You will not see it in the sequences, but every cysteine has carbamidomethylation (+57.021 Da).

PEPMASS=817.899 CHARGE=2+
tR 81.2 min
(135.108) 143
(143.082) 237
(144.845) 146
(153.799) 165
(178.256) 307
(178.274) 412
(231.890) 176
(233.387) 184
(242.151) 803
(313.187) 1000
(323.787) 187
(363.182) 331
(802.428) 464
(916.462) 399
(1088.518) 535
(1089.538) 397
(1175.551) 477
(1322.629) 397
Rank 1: (+43.01)-VVAFSGDNPASLAGMR - fairly confident
Modifications: carbamylation on the N-terminus; Calculated mass: 1633.7882 Da; Bonds covered: 8 of 15; Organism: Mus musculus; Measured neutral mass: 1633.783 Da; Stretches of unproven order: S5-D7, P9-S11, L12-A13, G14-R16
Assignments:
* 363.18 = y3
* 802.43 = y8
* 916.46 = y9
* 1175.55 = y12
* 1322.63 = y13
* 143.08 = b1
* 242.15 = b2
* 313.19 = b3
* 1088.52 = b11

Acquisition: The origin of the sample is Mus musculus. Sample conditions: material: kidney; time: adult; extract: 80S ribosome (monosome) proteins. Enzyme: trypsin. The measurements used Orbitrap Fusion Lumos as the mass spectrometer and HCD for fragmentation.